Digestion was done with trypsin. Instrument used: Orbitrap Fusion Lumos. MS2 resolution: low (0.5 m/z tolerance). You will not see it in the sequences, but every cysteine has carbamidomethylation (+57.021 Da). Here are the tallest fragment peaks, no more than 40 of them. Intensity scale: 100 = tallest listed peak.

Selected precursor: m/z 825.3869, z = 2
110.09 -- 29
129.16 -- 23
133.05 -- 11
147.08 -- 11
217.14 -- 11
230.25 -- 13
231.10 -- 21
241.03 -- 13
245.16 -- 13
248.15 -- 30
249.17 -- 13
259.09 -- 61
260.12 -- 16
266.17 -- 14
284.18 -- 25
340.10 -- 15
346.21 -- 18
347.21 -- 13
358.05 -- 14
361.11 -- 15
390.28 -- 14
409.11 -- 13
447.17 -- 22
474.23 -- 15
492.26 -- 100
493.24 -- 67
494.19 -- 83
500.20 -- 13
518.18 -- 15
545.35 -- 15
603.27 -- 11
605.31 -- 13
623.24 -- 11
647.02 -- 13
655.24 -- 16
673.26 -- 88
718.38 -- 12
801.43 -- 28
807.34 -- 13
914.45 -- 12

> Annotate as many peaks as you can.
{"110.09": "imm(H)", "129.16": "y1-H2O", "147.08": "y1", "231.10": "a2", "241.03": "b2-H2O", "259.09": "b2", "266.17": "y2-H2O", "284.18": "y2", "340.10": "b3-H2O", "358.05": "b3", "447.17": "y3", "492.26": "y8-H2O²⁺", "500.20": "b4-H2O", "518.18": "b4", "647.02": "y10²⁺", "673.26": "y5", "801.43": "y6", "914.45": "y7"}

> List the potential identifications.
EEVCMSLKPEYHK
Assignment confidence: 99%
Other candidates: nothing close

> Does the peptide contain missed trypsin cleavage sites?
There are none.

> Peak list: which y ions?
y1, y2, y3, y5, y6, y7 and y10.